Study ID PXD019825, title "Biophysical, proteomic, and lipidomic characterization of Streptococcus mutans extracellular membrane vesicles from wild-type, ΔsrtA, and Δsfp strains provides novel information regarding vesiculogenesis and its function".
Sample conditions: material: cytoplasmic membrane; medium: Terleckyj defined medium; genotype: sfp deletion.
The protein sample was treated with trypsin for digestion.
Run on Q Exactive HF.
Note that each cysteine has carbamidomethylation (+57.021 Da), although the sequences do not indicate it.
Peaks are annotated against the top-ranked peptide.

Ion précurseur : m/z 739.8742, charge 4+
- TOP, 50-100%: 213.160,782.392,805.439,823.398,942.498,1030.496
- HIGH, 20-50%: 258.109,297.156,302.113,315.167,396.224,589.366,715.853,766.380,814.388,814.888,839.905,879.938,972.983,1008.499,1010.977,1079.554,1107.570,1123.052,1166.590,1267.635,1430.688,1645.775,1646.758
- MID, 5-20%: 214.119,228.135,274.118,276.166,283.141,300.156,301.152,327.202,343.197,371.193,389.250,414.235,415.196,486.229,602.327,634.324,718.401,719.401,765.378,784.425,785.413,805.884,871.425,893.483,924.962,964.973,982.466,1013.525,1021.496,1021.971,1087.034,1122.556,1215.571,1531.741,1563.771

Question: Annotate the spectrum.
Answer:
- 213.160: b2
- 214.119: internal-VN
- 228.135: internal-IN
- 258.109: internal-GEA
- 274.118: internal-DW-CO
- 276.166: y2
- 283.141: internal-VNS-H2O
- 297.156: internal-NSL-H2O
- 300.156: internal-LGE
- 301.152: internal-VNS
- 302.113: internal-DW
- 315.167: internal-NSL
- 327.202: b3
- 371.193: internal-LGEA
- 389.250: y3
- 396.224: b4-H2O
- 414.235: b4
- 415.196: internal-IDW
- 589.366: y5
- 634.324: y11 2+
- 715.853: y12 2+
- 718.401: y6
- 766.380: y13 2+
- 784.425: b8
- 805.439: y7
- 814.388: y14-H2O 2+
- 814.888: y14-NH3 2+
- 823.398: y14 2+
- 871.425: y15-NH3 2+
- 879.938: y15 2+
- 942.498: y8
- 972.983: y16 2+
- 1021.496: y17-H2O 2+
- 1021.971: y17-NH3 2+
- 1030.496: y17 2+
- 1079.554: y9
- 1087.034: y18 2+
- 1122.556: y19 2+
- 1166.590: y10
- 1215.571: y21 2+
- 1267.635: y11
- 1430.688: y12
- 1531.741: y13
- 1645.775: y14

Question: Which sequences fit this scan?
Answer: IVNSLGEAIDWINTYTSHHSESIITR (99%)

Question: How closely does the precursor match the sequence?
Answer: Against the calculated m/z of 739.8754, the error is -1.7 ppm.

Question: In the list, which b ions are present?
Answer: b2, b3, b4 and b8.

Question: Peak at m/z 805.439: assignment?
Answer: The ion y7 accounts for m/z 805.439: the last 7 residues (SESIITR), charge 1+.